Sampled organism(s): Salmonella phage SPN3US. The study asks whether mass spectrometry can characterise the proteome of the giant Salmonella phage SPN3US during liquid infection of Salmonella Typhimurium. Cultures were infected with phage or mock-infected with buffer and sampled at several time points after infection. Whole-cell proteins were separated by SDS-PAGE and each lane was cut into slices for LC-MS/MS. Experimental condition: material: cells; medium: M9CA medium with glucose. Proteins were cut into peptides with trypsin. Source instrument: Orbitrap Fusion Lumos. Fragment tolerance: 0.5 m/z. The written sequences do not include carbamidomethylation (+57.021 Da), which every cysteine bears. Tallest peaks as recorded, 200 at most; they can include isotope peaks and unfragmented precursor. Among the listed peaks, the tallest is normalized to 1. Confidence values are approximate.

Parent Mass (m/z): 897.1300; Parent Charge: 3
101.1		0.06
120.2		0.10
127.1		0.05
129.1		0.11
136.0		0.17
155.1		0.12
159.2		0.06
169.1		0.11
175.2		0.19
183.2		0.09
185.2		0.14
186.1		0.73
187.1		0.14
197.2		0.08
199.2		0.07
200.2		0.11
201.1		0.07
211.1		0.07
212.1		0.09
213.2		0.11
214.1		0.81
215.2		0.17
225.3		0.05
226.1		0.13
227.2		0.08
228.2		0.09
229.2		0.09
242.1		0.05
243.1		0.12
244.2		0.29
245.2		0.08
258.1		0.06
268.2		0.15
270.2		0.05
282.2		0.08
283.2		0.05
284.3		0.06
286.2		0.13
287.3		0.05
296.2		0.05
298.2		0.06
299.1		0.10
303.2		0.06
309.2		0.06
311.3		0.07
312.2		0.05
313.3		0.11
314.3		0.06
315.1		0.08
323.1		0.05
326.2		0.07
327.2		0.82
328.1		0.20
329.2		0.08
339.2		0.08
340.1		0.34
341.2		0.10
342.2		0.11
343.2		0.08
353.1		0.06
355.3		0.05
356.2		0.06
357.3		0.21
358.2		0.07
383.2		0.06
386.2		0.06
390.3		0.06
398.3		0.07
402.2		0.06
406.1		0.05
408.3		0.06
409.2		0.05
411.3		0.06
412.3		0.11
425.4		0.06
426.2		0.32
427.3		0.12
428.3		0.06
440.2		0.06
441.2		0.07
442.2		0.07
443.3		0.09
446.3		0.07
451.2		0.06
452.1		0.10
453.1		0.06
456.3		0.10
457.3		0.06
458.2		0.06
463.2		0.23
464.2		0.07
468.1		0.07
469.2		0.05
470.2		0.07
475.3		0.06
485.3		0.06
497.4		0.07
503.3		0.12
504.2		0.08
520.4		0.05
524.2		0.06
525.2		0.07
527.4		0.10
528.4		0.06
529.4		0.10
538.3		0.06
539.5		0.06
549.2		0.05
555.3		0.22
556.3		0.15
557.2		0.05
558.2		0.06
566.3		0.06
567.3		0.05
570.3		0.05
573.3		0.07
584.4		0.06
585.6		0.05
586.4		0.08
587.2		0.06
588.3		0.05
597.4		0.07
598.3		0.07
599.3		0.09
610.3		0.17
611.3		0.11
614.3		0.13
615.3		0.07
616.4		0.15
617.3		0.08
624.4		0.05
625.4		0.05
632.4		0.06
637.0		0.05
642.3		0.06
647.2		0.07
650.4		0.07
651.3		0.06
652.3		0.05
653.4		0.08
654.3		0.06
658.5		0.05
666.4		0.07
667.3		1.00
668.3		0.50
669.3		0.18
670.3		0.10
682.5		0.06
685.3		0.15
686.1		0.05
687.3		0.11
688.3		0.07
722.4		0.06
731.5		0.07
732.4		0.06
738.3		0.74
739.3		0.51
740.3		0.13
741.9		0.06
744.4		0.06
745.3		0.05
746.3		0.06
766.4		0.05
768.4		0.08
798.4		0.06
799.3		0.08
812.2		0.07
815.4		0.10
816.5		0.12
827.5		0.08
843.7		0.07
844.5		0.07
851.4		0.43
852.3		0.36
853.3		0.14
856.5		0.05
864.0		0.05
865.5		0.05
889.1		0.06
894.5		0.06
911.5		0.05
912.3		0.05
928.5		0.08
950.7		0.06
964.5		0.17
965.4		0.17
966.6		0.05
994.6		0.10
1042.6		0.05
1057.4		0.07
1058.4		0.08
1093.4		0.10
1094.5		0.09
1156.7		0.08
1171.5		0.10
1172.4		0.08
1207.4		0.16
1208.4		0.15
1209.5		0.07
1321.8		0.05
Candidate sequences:
1) NVIVEPNQYLAQINELLAGFCQR	99%
Precursor mass error: -0.4 ppm
Bond coverage: 18 of 22
Taxon: Salmonella phage
Observed mass: 2688.368 Da
Stretches of unproven order: N1-V2, P6-N7, L10-Q12
Assignments: 667.3 = y5, 327.2 = b3, 214.1 = b2, 738.3 = y6, 186.1 = a2, 668.3 = y5 13C, 851.4 = y7, 426.2 = b4, 463.2 = y3, 555.3 = b5, 175.2 = y1, 136.0 = imm(Y), 964.5 = y8, 610.3 = y4, 1207.4 = y10, 685.3 = b12(2+), 1208.4 = y10 13C, 286.2 = y2-17, 427.3 = b4 13C, 299.1 = a3, 1093.4 = y9, 1094.5 = y9 13C, 464.2 = y3 13C, 1057.4 = b9, 303.2 = y2, 894.5 = b8, 309.2 = b3-18, 408.3 = b4-18, 766.4 = b7